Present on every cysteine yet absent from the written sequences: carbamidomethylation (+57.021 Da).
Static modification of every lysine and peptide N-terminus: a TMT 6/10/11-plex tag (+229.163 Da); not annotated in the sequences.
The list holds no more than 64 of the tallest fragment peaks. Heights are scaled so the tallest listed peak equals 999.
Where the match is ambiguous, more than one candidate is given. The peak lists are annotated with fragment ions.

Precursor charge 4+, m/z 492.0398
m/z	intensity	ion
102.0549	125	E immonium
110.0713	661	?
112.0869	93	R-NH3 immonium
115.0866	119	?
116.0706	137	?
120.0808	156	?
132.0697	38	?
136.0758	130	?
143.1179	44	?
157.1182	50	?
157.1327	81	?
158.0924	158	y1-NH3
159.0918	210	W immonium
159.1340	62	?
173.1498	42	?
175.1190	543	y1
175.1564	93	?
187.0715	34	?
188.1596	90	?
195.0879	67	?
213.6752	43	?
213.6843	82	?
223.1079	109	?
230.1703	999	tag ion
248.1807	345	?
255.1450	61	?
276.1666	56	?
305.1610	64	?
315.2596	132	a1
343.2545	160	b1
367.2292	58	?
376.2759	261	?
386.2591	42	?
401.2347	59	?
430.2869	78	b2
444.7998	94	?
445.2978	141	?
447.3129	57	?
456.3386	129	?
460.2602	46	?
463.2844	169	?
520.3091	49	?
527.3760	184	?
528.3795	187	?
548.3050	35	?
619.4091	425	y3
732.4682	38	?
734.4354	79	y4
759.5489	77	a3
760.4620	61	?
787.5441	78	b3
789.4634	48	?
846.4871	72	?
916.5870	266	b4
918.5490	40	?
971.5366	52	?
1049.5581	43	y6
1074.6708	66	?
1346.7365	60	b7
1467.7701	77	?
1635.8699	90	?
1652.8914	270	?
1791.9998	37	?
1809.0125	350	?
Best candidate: LSKEWEDSKR - secure
Molecular formula: C79[13C]12H148N19[15N]3O25; Calculated mass: 1964.1300 Da; Precursor mass error: +0.1 ppm; Explained intensity: 40%; Cleavages seen: 7 of 9; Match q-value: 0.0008; Source protein: Chromogranin-A (CHGA, P10645); Residues: 332-341; Neutral mass: 1964.130 Da

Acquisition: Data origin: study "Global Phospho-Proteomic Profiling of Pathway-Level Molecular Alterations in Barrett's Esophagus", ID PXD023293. Biological source: Homo sapiens. Sample details: material: esophageal biopsy; multiplexed: Barrett's esophagus, paired adjacent normal and non-Barrett's control biopsies. The protein sample was treated with trypsin for digestion. The measurements were made on Q Exactive HF-X. Processing: isotope clusters collapsed and converted to charge 1; other peaks left as measured.